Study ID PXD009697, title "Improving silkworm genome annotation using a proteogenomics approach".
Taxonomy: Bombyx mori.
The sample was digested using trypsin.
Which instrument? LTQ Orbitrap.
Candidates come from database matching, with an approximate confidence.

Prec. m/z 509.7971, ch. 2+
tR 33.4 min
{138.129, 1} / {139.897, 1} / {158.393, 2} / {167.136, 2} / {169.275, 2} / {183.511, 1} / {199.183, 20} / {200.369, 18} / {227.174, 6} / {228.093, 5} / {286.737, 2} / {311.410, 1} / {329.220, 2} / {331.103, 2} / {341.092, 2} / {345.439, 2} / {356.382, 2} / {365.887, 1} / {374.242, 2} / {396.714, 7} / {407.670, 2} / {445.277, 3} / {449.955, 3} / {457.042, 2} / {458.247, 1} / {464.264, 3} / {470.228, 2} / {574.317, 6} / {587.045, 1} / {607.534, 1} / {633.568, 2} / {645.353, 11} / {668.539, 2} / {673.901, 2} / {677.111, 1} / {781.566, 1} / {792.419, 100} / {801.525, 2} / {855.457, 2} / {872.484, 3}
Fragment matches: y6 = 645.353, y7 +F = 792.419, y7++ = 396.714, b2 +LI = 227.174, b3 +F = 374.242, b4 +A = 445.277, b5 +E = 574.317, b8 +NAI = 872.484, b8-NH3 = 855.457
Likeliest peptide: LIFAENAIK, 0.98
Modified residues: none
Elemental formula: C48H79N11O13
Theoretical neutral mass: 1017.5859 Da
Bonds covered: 5 of 8
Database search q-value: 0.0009
Measured neutral mass: 1017.580 Da
Order not fixed by the main ion series: N6-I8